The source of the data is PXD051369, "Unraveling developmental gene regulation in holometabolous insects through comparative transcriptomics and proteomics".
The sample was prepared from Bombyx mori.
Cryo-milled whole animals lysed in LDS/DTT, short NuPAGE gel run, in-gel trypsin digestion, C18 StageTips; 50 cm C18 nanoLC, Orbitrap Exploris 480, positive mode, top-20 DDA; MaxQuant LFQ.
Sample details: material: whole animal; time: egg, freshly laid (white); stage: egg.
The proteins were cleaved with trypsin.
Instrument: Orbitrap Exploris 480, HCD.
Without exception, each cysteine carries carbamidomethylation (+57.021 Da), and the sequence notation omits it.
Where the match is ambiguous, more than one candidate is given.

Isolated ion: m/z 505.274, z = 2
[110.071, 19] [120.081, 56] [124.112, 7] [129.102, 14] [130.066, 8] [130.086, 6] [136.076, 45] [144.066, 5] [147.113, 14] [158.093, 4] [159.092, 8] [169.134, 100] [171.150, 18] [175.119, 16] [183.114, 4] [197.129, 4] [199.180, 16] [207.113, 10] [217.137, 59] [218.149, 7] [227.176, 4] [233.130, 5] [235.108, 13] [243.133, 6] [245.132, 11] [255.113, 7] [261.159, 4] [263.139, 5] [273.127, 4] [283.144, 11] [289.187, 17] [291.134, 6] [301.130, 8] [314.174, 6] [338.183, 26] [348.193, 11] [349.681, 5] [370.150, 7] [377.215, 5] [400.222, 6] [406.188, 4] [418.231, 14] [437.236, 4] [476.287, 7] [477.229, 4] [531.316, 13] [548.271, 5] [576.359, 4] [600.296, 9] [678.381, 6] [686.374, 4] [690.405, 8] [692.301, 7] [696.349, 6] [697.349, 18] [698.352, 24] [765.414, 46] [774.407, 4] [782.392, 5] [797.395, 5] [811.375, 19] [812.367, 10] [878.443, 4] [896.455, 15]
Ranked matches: {"LMSFIEAAK": "very strong, 99%"}
PTMs: none | Chemical formula: C46H76N10O13S | Theoretical neutral mass: 1008.5314 Da | Share of listed intensity explained: 36% | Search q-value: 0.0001 | Measured neutral mass: 1008.533 Da
Fragment annotation: 217.137 a2, 120.081 immonium F, 765.414 y7, 289.187 y3, 896.455 y8, 129.102 y1-H2O, 418.231 y4, 147.113 y1, 531.316 y5, 245.132 b2, 348.193 SFI internal, 218.149 y2, 130.086 y1-NH3, 678.381 y6, 400.222 y4-H2O, 878.443 y8-H2O